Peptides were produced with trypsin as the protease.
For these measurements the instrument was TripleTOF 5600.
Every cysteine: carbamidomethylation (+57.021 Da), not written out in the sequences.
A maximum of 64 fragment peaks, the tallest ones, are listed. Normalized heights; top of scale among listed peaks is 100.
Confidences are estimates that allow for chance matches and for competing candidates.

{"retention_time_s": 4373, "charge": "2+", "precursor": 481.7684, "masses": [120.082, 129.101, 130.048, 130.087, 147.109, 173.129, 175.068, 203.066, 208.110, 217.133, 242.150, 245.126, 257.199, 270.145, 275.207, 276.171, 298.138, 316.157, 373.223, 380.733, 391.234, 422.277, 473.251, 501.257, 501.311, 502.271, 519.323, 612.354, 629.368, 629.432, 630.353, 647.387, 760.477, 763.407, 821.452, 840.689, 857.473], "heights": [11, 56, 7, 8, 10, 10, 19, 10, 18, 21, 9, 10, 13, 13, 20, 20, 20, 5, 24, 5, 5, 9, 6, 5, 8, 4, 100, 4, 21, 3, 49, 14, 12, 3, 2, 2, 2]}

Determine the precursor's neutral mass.
961.522 Da, obtained as 2 × (m/z − 1.00728).

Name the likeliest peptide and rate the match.
DSLQPFKK
Confidence: high, 99%
Alternative assignments: -

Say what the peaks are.
120.082 is imm(F); 129.101 is y1-H2O; 130.087 is y1-NH3; 175.068 is a2; 203.066 is b2; 217.133 is internal PF-CO; 242.150 is internal LQ; 245.126 is internal PF; 275.207 is y2; 276.171 is internal FK; 298.138 is b3-H2O; 373.223 is internal PFK; 380.733 is y6^2; 422.277 is y3; 473.251 is precursor-NH3^2; 519.323 is y4; 630.353 is y5-NH3; 647.387 is y5; 760.477 is y6